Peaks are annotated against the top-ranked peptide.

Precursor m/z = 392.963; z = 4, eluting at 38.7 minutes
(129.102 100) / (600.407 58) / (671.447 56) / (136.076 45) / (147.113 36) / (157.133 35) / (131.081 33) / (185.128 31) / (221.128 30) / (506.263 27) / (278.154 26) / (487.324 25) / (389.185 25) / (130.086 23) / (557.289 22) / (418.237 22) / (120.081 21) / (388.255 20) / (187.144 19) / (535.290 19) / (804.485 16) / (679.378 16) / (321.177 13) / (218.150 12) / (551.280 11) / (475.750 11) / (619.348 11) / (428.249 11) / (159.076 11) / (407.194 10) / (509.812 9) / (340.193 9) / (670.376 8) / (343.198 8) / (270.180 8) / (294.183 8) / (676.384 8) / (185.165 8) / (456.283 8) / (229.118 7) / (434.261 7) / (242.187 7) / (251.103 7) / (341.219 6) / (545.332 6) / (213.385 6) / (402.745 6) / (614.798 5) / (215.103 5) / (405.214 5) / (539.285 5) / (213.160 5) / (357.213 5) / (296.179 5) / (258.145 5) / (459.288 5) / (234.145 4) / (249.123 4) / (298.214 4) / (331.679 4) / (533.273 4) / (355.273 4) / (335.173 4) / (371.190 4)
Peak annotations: 147.113: y(1), 294.183: y(2), 551.280: y(4), 679.378: y(5), 340.193: y(5)++, 418.237: y(7)++, 475.750: y(8)++, 557.289: y(9)++, 614.798: y(10)++, 242.187: b(2), 456.283: b(4), 619.348: b(5), 129.102: y(1)-H2O, 130.086: y(1)-NH3, 405.214: y(3)-NH3, 533.273: y(4)-H2O, 331.679: y(5)-NH3++, 343.198: int. KVD, 120.081: immonium F, 136.076: immonium Y
Matches:
#1 LKVDYDGVKEQFK (confidence 0.99)
Modifications: none | Theoretical neutral mass: 1567.8246 Da | Matched intensity: 38% | Backbone bonds with an ion: 9 of 12 | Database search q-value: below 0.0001 | Order not shown by the fragments: L1-K2, G7-V8, E10-Q11
Probable second peptide in the scan: KLDAELVEMK, charge 3, m/z 392.55; its peaks: 278.154: y(2), 357.213: b(3), 407.194: y(3), 428.249: b(4), 506.263: y(4), 670.376: b(6)

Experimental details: In terms of species, the sample is from Maribacter sp. MAR_2009_72. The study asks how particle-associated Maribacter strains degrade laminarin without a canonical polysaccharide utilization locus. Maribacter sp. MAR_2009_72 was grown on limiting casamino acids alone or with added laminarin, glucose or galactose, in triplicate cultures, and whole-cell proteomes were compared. Digest: trypsin. MS/MS on Q Exactive HF, fragmentation by HCD.